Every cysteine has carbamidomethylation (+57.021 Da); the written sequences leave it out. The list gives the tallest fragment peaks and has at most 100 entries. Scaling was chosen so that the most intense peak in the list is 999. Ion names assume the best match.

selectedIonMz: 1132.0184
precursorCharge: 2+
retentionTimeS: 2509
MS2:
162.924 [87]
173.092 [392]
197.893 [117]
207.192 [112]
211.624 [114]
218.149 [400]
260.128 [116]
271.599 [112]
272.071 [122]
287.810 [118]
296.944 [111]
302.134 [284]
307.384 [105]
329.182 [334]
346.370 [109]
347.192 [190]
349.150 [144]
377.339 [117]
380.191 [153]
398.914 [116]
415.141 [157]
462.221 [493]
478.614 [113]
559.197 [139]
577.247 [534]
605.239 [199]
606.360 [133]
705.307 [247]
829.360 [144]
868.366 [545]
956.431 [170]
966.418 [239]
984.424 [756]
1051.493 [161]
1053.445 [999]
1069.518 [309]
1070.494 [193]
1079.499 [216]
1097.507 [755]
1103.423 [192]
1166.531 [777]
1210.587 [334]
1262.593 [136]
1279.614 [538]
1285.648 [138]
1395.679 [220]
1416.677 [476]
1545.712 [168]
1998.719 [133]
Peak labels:
  218.149 y2
  347.192 y3
  462.221 y4
  577.247 y5
  705.307 y6
  868.366 y7
  1053.445 y9
  1166.531 y10
  1279.614 y11
  1416.677 y12
  1545.712 y13
  173.092 b2
  302.134 b3
  605.239 b6
  984.424 b9
  1097.507 b10
  1210.587 b11
  1395.679 b13
  329.182 y3-H2O
  1262.593 y11-NH3
  829.360 b8-H2O
  966.418 b9-H2O
  1079.499 b10-H2O
  956.431 a9
  1069.518 a10
  349.150 internal GQY
  380.191 internal LEH
Suggested sequence: TAETSDLEHLLGQYQDDEAK, very strong
Mods: none; Formula: C95H147N25O39; Calculated mass: 2262.0288 Da; Matched intensity: 78%; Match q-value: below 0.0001; From protein: Amino acid permease-associated region (Fjoh_2130, A5FI07); Protein positions: 524-543; Organism: Flavobacterium johnsoniae; Measured neutral mass: 2262.022 Da

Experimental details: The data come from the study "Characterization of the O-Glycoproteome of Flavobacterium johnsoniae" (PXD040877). The specimen is from Flavobacterium johnsoniae UW101. Sample conditions: strain: UW101; extract: SDS-PAGE gel bands, trypsin digest. Digest: trypsin. Data were collected on Orbitrap Fusion Lumos.